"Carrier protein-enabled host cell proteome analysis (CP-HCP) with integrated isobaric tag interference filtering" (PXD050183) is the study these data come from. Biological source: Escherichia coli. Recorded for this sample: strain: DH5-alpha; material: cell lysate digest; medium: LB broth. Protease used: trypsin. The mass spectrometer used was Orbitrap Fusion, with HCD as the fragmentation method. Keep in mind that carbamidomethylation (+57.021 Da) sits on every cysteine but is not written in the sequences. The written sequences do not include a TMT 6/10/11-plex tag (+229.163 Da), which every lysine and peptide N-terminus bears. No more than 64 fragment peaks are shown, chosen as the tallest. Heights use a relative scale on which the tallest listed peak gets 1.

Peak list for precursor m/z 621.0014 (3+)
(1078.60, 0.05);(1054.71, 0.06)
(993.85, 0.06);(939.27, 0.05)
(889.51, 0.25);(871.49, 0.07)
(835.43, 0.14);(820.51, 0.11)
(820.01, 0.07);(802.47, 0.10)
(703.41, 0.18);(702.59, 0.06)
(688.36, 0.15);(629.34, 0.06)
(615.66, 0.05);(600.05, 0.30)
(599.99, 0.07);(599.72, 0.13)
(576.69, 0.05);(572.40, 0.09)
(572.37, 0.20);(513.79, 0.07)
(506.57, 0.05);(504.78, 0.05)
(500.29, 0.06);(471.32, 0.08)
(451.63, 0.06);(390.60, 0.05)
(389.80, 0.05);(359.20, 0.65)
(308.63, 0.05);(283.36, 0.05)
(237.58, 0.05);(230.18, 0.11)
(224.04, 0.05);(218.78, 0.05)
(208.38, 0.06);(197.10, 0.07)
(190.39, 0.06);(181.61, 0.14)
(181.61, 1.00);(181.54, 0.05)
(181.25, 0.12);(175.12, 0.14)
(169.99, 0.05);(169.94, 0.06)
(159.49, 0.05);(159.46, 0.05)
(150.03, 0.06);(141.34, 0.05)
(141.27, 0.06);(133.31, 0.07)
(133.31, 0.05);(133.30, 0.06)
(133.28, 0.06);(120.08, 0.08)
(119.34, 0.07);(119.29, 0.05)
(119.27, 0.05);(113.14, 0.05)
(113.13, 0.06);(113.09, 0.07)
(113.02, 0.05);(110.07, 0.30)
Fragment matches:
- 175.12: y1 +R
- 359.20: y3 +PS
- 688.36: y6 +TID
- 835.43: y7 +F
- 471.32: b2 +LQ
- 572.37: b3 +T
- 703.41: b4 +M
- 802.47: b5 +V
- 889.51: b6 +S
- 513.79: b7++ +H
- 871.49: b6-H2O
- 504.78: b7-H2O++
- 629.34: b9-NH3++
- 110.07: Imm-H
- 120.08: Imm-F
Candidate peptides:
* LQTMVSHFTIDPSR (0.99)
PTMs: only the fixed ones
Chemical formula: C79[13C]4H134N21[15N]O24S
Calculated mass: 1859.9767 Da
Mass error: +3.1 ppm
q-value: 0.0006
Taxon: Escherichia coli
Order not fixed by the main ion series: L1-Q2, T9-D11, P12-S13